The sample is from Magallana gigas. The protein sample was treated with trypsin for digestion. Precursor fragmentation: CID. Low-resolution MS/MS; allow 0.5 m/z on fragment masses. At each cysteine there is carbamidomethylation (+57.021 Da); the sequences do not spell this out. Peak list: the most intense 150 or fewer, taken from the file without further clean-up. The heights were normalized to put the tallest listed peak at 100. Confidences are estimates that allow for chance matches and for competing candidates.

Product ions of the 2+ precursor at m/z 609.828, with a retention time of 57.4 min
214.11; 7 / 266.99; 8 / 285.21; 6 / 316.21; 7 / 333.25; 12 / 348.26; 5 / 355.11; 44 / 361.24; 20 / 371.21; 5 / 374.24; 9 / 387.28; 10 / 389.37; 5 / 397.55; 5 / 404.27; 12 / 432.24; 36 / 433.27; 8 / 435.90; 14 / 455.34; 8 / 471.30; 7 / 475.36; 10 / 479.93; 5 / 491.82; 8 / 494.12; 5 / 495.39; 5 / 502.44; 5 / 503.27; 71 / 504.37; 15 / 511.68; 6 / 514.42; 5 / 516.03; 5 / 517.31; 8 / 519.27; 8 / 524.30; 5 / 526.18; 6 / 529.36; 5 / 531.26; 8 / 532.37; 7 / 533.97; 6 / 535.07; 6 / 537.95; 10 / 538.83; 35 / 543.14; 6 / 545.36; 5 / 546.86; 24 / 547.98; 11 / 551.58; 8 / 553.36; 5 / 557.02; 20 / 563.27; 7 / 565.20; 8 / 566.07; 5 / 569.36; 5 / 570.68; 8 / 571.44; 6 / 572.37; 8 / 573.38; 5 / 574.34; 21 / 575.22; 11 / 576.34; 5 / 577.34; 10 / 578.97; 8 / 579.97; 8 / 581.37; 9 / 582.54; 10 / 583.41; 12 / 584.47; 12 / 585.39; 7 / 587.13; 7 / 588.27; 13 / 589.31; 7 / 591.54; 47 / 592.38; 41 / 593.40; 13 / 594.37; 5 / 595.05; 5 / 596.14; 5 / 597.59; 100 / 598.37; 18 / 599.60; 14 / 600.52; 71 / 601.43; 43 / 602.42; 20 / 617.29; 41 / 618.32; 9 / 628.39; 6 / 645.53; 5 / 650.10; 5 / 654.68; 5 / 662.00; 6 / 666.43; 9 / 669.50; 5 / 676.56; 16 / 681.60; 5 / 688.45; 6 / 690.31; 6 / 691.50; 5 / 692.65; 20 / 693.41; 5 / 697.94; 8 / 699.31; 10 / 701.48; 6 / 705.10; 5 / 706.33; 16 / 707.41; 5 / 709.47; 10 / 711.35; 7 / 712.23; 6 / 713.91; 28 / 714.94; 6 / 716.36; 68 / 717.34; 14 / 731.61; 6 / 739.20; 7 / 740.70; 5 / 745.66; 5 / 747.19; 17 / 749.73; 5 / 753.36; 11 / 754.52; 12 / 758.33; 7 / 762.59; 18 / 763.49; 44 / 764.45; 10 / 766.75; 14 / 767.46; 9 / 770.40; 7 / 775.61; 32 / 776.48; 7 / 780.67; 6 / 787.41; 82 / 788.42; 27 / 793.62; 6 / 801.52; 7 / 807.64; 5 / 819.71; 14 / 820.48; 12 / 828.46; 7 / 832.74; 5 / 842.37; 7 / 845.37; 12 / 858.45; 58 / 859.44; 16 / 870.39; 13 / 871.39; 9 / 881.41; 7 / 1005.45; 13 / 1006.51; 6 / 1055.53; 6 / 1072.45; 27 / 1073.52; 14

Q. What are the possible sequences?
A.
- AAAFAAVNENIK, 0.99

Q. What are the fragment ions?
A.
- 214.11: b3
- 333.25: a4
- 361.24: b4
- 374.24: y3
- 404.27: a5
- 432.24: b5
- 433.27: b5 isotope
- 503.27: y4 or b6
- 538.83: y10²⁺
- 574.34: y11²⁺ or a7
- 600.52: prec-H2O²⁺
- 617.29: y5
- 618.32: y5 isotope
- 699.31: b8-NH3 or y6-NH3
- 716.36: y6
- 717.34: y6 isotope
- 770.40: y7-NH3
- 787.41: y7
- 788.42: y7 isotope
- 828.46: b9-NH3
- 845.37: b9
- 858.45: y8
- 859.44: y8 isotope
- 1005.45: y9
- 1006.51: y9 isotope
- 1055.53: b11-NH3
- 1072.45: b11
- 1073.52: b11 isotope

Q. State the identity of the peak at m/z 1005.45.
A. The signal at m/z 1005.45 is annotated y9: the last 9 residues (FAAVNENIK), charge 1+.

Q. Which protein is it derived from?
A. ribose-5-phosphate isomerase (A0A8W8KSF1), residues 41 to 52; the same sequence is also encoded elsewhere (other genes: 1).